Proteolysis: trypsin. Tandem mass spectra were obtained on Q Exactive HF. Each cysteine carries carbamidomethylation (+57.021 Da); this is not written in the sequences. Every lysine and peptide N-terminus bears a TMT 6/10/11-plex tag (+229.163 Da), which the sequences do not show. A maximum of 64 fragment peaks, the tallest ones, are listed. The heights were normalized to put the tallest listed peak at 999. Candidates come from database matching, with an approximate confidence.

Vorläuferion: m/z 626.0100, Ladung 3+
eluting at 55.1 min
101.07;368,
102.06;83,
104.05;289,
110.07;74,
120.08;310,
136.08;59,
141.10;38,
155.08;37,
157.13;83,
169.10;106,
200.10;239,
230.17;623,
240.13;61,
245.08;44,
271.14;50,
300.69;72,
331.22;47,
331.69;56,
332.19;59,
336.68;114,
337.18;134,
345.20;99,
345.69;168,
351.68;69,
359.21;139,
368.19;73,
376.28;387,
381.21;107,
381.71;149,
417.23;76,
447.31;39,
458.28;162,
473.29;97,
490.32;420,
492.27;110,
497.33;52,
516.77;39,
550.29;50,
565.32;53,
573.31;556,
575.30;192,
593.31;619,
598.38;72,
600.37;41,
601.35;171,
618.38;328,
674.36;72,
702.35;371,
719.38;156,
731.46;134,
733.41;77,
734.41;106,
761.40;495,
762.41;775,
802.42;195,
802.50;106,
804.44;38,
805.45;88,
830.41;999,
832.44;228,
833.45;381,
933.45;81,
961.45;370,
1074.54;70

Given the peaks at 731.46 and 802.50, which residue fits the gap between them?
Peak-to-peak difference 71.04; matches alanine (A), residue mass 71.04.

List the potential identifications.
EVDEQMLAIQNK (very likely, 90%)

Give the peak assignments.
ion	m/z
b5	830.41
tag ion	230.17
b3	573.31
y2	490.32
y1	376.28
b4	702.35
b6	961.45
imm Q	101.07
y3	618.38
imm M	104.05
a5	802.42
y3-17	601.35
b2	458.28
b1	359.21
y4	731.46
y5	802.50
y2-17	473.29
imm E	102.06
a6	933.45
a4	674.36
b7	1074.54
a1	331.22
y3-18	600.37

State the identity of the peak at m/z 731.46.
m/z 731.46, ion y4, the last 4 residues (IQNK), charge 1+.

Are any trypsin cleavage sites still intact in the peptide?
The peptide contains none.

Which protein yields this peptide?
Tubulin beta-6 chain (Tubb6, Q922F4), residues 325 to 336.